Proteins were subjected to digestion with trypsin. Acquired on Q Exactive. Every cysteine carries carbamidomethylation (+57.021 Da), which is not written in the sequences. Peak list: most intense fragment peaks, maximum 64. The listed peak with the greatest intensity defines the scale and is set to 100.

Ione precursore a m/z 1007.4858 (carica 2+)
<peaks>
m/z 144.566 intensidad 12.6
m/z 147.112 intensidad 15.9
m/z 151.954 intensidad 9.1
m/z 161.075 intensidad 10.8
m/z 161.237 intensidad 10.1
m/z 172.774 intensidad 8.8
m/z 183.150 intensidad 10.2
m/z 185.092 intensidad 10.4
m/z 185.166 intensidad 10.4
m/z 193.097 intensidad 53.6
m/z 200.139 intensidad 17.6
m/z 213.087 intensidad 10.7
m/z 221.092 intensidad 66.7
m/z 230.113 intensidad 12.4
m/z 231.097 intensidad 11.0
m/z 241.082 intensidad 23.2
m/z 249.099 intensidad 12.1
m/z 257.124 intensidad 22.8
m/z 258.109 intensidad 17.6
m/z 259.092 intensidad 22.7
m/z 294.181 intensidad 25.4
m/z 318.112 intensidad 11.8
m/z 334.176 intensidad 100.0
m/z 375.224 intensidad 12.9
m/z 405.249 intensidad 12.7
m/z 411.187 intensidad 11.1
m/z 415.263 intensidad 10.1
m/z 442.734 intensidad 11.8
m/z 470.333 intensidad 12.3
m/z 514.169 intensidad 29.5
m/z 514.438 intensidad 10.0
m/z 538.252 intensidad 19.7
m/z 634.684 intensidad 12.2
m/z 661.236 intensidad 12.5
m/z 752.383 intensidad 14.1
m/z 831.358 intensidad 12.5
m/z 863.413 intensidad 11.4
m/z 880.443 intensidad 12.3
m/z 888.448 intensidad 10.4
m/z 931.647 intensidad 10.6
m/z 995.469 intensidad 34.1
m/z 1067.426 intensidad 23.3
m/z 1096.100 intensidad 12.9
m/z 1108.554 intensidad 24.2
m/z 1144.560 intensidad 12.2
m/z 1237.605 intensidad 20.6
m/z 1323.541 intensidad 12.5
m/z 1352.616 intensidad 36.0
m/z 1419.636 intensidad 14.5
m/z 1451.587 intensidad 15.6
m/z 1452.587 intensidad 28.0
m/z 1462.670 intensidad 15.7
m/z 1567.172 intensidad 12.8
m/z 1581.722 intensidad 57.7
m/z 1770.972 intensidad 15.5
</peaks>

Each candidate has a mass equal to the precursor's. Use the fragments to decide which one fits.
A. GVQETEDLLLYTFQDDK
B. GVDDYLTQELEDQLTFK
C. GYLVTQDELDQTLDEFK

C, namely GYLVTQDELDQTLDEFK. Tally of matched b and y ions: 1 for A, 3 for B and 12 for C.

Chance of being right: 99%
Assigned peaks: 147.112 y1; 193.097 a2; 221.092 b2; 230.113 TQ internal; 294.181 y2; 334.176 b3; 538.252 y4; 752.383 y6; 863.413 y7-NH3; 880.443 y7; 995.469 y8; 1108.554 y9; 1237.605 y10; 1352.616 y11; 1462.670 y12-H2O; 1581.722 y13